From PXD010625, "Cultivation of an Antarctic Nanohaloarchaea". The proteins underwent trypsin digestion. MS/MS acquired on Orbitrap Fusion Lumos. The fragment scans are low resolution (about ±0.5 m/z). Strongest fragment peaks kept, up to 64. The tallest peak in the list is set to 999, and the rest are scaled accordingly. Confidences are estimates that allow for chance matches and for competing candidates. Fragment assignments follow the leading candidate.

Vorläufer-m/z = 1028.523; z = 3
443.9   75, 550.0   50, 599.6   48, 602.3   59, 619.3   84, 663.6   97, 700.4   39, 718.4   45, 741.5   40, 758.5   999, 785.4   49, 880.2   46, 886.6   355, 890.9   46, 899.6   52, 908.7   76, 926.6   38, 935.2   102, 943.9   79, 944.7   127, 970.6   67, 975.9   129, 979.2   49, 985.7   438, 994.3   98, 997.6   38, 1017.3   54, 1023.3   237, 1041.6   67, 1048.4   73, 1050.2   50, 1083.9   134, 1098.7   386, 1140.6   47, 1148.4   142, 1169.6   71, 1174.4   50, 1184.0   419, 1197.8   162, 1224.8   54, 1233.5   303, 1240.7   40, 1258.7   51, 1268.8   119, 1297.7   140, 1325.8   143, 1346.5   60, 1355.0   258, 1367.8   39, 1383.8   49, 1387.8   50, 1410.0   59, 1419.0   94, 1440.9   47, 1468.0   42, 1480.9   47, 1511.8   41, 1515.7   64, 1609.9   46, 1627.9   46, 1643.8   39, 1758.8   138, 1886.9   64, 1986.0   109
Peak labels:
mz,ion
443.9,y9^2
550.0,y11^2
599.6,y12^2
602.3,b5-17
619.3,b5
663.6,y14^2
700.4,b6-18
718.4,b6
741.5,y8-17
758.5,y8
886.6,y9
899.6,b17-18^2
908.7,b17^2
935.2,b18-18^2
943.9,b18^2
985.7,y10
1048.4,y21^2
1050.2,b20^2
1083.9,y22^2
1098.7,y11
1148.4,y23^2
1184.0,y24^2
1197.8,y12
1233.5,y25^2
1240.7,b11-18
1258.7,b11
1268.8,y13
1297.7,y26^2
1325.8,y14
1355.0,y27^2 or b27^2
1387.8,b12
1419.0,y28^2
1440.9,y15
1511.8,y16
1515.7,b13
1643.8,b15
1758.8,b16
1886.9,b18
1986.0,b19
Proposed peptide: C[Carbamidomethyl]SQNEVAEALREQGADGAVIVKPAGSASIR (confident, 99%)
Calculated mass: 3082.5466 Da; Matched intensity: 78%; Backbone bonds with an ion: 19 of 29; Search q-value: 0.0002